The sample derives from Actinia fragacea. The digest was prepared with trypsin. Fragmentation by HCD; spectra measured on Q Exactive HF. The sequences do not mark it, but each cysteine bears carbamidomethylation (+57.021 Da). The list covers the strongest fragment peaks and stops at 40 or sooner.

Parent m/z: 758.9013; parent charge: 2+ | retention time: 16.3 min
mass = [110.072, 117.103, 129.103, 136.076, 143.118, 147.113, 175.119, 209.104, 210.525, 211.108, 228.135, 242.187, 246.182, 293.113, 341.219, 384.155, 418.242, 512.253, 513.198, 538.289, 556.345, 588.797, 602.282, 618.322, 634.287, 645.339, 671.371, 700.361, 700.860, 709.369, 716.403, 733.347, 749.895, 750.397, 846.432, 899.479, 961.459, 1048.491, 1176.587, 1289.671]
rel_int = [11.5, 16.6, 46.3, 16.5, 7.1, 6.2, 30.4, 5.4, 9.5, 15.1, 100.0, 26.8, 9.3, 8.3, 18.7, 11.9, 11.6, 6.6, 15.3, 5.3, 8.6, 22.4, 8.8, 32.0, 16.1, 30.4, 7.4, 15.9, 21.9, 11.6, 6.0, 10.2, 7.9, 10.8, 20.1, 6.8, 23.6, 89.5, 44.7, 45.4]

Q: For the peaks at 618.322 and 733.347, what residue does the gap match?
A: Subtraction gives 115.025, which matches the residue mass of aspartate (D) (115.027).

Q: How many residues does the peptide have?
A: Residue count: 13.

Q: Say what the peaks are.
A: y1 +R 175.119, y3 +KD 418.242, y5 +AE 618.322, y6 +D 733.347, y7 +L 846.432, y8 +D 961.459, y9 +S 1048.491, y10 +K 1176.587, y10++ 588.797, y11 +L 1289.671, y11++ 645.339, y12++ +Q 709.369, b2 +VQ 228.135, b3 +L 341.219, b5 +KS 556.345, b6 +D 671.371, b8 +LD 899.479, y12-H2O++ 700.361, y12-NH3++ 700.860, b2-NH3 211.108, p-H2O++ 749.895, p-NH3++ 750.397, LK internal 242.187

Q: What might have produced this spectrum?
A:
#1 VQLKSDLDAEKDR | high

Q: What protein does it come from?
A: Major antigen-like (LOC116302485, A0A6P8ILG1, Actinia tenebrosa), residues 531 to 543.